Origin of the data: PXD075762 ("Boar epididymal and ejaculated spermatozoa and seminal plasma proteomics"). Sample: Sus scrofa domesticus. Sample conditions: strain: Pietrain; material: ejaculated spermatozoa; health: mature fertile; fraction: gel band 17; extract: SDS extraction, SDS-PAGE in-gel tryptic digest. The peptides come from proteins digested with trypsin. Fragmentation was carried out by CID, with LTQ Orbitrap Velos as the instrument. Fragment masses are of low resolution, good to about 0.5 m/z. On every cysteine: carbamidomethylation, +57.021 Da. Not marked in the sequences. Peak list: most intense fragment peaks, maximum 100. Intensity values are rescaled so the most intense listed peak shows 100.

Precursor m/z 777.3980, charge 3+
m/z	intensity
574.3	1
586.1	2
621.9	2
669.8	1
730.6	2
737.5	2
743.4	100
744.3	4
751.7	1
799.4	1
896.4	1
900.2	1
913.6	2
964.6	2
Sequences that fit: unknown